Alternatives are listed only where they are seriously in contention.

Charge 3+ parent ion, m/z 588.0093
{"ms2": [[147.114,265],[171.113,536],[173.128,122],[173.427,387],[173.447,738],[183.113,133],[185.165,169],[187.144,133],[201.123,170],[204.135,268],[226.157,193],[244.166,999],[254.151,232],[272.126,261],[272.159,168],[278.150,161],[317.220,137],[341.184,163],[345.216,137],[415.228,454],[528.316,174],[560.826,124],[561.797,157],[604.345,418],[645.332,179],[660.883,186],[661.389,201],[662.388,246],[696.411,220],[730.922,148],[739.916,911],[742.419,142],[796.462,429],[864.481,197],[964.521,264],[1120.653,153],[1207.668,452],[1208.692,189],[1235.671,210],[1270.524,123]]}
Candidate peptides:
- AVISAISGAKDKLYTPK 99%
Modifications: none
Chemical formula: C80H136N20O24
Precursor error: +1.4 ppm
Explained intensity: 55%
Bonds covered: 10 of 16
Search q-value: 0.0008
Species: Clostridioides difficile
What each peak is:
147.114  y1
171.113  b2
173.128  int IS-CO
183.113  int IS-H2O
201.123  int IS
226.157  y2-H2O
244.166  y2
345.216  y3
560.826  y10²⁺
604.345  y11²⁺
660.883  y12²⁺
661.389  y12²⁺ iso1
696.411  y13²⁺
730.922  y14-H2O²⁺
739.916  y14²⁺
796.462  y15²⁺
864.481  y7
1120.653  y10
1207.668  y11

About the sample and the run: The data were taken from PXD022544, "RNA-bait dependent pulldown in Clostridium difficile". The sample originates from Clostridioides difficile 630. Conditions of this sample: strain: 630; material: cell lysate; extract: RNA-bait pull-down eluate (streptavidin beads). The sample was digested using trypsin. The peptide ions were fragmented by HCD; the mass spectrometer was Orbitrap Fusion.